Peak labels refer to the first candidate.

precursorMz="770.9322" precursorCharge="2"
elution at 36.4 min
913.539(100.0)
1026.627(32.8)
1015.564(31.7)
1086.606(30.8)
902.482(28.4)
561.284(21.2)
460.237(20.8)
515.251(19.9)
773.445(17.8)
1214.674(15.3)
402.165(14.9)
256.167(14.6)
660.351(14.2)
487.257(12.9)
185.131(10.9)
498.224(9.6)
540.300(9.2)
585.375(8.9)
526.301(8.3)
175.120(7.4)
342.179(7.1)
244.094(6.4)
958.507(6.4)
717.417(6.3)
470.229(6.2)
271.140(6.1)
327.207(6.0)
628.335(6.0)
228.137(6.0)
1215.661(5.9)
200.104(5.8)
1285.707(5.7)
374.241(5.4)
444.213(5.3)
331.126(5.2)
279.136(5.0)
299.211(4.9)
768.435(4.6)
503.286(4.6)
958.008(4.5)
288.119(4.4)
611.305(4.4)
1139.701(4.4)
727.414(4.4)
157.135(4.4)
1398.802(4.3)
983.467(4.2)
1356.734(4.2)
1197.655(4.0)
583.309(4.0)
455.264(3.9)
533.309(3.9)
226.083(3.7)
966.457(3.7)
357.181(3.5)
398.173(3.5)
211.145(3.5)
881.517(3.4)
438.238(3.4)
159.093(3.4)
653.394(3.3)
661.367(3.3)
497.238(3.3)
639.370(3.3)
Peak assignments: y4 374.24, y5 503.29, y7 717.42, y9 913.54, y10 1026.63, y11 1139.70, b3 288.12, b4 402.17, b5 515.25, b6 628.34, b5-H2O 497.24, b5-NH3 498.22, b6-NH3 611.31, a5 487.26, internal-LGG 228.14, internal-SEN 331.13, internal-ENI 357.18, internal-SENI 444.21, internal-PVTLEL 653.39
Putative peptide: ASENIIPVTLELGGK
Est. probability: 0.90
Formula: C68H117N17O23; Mass error: -0.6 ppm; Matched intensity: 40%; Cleavages seen: 7 of 14; Protein: Aldehyde dehydrogenase (SAMN05444581_101373, A0A1I3W5U6); Peptide ends: one end was not made by the enzyme

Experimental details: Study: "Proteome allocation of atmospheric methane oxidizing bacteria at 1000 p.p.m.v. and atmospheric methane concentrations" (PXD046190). Species listed for the study: Methylocystis rosea SV97 and Methylocapsa palsarum. Experimental condition: strain: MG08; material: cells from filter culture. The enzyme used for digestion was trypsin. Tandem mass spectra were obtained on Orbitrap Exploris 480 by means of HCD fragmentation.